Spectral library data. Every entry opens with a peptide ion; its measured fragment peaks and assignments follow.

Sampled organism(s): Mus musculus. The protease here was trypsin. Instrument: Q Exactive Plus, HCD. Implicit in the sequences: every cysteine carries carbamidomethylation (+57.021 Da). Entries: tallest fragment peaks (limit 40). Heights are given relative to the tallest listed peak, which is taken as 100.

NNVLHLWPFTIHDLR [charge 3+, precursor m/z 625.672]
(1297.704 10%)[y10] (1184.624 26%)[y9] (998.539 72%)[y8]
(901.490 16%)[y7] (877.464 25%)[b7] (859.492 24%)
(858.495 21%) (817.354 14%) (816.354 10%)
(759.423 39%) (755.430 18%) (754.417 49%)[y6]
(691.389 26%)[b6] (674.357 10%)[b6-NH3] (653.373 23%)[y5]
(578.303 17%)[b5] (550.306 10%)[a5] (540.288 38%)[y4]
(403.230 18%)[y3] (364.233 19%)[LHL internal] (357.213 11%)
(328.160 43%)[b3] (288.202 100%)[y2] (286.139 11%)
(270.648 14%)[y4 2+] (260.106 12%) (251.149 42%)[LH internal]
(245.127 12%)[PF internal] (229.093 51%)[b2] (223.155 11%)[LH-CO internal]
(217.133 17%)[PF-CO internal] (212.066 17%)[b2-NH3] (211.144 12%)
(184.072 14%) (175.118 21%)[y1] (171.149 10%)
(159.091 25%)[Imm-W] (158.045 13%) (136.076 12%)
(130.065 19%)
Conf.: 0.99

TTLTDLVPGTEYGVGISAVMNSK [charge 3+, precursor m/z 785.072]
(1328.710 29%) (1327.707 13%) (1225.629 18%)[y12]
(1122.528 33%) (1062.561 33%)[y11] (906.471 100%)[y9]
(849.446 19%)[y8] (824.400 19%) (805.398 23%)[y16 2+]
(761.347 15%) (745.414 14%) (744.421 30%)[b7]
(736.365 92%)[y7] (726.403 28%)[b7-H2O] (708.395 19%)
(704.326 13%) (649.335 28%)[y6] (645.350 18%)[b6]
(627.337 25%)[b6-H2O] (605.256 19%)[PGTEYG internal] (578.295 26%)[y5]
(548.233 14%)[PGTEY internal] (532.261 15%)[b5] (514.249 14%)[b5-H2O]
(479.228 47%)[y4] (385.172 34%)[PGTE internal] (367.161 22%)
(348.188 33%)[y3] (330.166 17%)[LTD internal] (298.175 14%)[b3-H2O]
(258.145 15%)[GIS internal] (238.118 14%) (234.144 19%)[y2]
(223.144 20%) (215.138 13%)[TL internal] (201.123 13%)[IS internal]
(195.149 25%) (185.092 15%)[b2-H2O] (175.119 19%)
(167.154 17%)
Conf.: 0.99

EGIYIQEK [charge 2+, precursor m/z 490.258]
(723.375 3%) (680.360 19%)[y5] (624.308 57%)
(607.283 12%) (606.295 4%) (527.257 7%)
(517.297 15%)[y4] (478.203 9%) (413.213 13%)
(404.213 10%)[y3] (387.186 11%)[y3-NH3] (386.203 9%)[y3-H2O]
(349.161 7%) (312.658 22%) (277.155 4%)
(276.155 8%)[y2] (267.108 6%) (262.151 5%)
(258.144 7%)[y2-H2O] (257.095 4%) (254.149 6%)
(249.159 11%) (229.100 16%) (187.071 6%)[b2]
(175.119 7%) (169.061 4%)[b2-H2O] (147.113 12%)[y1]
(143.118 4%) (136.076 41%)[Imm-Y] (130.086 5%)[y1-NH3]
(129.102 14%)[y1-H2O] (120.081 8%) (110.071 11%)
(102.055 6%)[a1] (101.071 5%)[Imm-Q] (86.097 63%)[Imm-L/I]
(84.081 14%)[Imm-K-NH3] (84.045 6%)[Imm-E-H2O] (72.081 100%)
(70.066 21%)
Conf.: 0.99